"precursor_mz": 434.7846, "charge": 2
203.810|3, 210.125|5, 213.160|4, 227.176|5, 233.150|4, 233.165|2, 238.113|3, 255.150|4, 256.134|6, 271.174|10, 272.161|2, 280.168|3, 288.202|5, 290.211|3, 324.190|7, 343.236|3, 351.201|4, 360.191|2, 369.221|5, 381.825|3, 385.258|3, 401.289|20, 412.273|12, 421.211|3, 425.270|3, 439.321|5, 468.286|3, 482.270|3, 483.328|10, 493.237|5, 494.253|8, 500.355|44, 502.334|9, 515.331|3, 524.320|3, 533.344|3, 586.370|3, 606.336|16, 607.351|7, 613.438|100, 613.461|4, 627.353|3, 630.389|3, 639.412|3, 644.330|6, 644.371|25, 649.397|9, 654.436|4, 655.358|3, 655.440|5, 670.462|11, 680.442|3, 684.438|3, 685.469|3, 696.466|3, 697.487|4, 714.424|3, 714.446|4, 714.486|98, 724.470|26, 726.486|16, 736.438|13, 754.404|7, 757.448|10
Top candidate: (+57.02)-PTLVLLR, 80%
Observed mass: 867.555 Da
Assigned peaks: 213.160 int. LV; 227.176 int. LL; 256.134 b2; 271.174 y2-NH3; 288.202 y2; 351.201 b3-H2O; 369.221 b3; 401.289 y3; 468.286 b4; 483.328 y4-NH3; 500.355 y4; 613.438 y5; 696.466 y6-H2O; 714.486 y6

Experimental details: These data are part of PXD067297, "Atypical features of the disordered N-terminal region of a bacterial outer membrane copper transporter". The sample was sourced from Caulobacter vibrioides NA1000. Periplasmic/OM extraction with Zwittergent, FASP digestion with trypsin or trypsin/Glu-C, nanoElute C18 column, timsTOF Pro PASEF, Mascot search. Proteolytic enzyme: trypsin. Tandem mass spectra were obtained on timsTOF Pro.